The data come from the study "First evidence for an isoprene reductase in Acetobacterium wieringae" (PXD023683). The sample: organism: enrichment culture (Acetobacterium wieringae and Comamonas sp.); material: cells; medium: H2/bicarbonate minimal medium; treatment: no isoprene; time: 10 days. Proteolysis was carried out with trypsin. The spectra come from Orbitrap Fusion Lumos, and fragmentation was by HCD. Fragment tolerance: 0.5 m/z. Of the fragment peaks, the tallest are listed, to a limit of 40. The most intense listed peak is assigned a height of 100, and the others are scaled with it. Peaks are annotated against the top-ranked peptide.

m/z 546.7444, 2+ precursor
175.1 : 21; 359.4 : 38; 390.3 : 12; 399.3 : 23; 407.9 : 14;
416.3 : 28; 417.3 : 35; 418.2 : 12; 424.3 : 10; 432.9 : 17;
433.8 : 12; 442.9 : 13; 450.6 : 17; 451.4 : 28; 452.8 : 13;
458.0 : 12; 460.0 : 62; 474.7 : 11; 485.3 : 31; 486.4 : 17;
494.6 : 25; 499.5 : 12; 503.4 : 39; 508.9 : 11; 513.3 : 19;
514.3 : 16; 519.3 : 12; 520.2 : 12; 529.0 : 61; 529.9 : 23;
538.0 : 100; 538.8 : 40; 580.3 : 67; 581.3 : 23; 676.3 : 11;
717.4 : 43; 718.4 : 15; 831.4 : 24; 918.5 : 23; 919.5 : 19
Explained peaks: b2 or y1 = 175.1; y5^2+ = 359.4; y3-H2O = 399.3; y6^2+ = 416.3; y3 = 417.3; y3 iso1 = 418.2; y7^2+ or b8^2+ = 460.0; y8^2+ = 503.4; b5 = 513.3; precursor-H2O^2+ = 538.0; y4 = 580.3; y4 iso1 = 581.3; b6 = 676.3; y5 = 717.4; y5 iso1 = 718.4; y6 = 831.4; y7 = 918.5
Peptide matches: {"SSSNHYQNR": "almost certain, 99%"}
Precursor mass error: -0.2 ppm
Explained intensity: 57%
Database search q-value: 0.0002
Residues whose order the peaks leave open: Q7-R9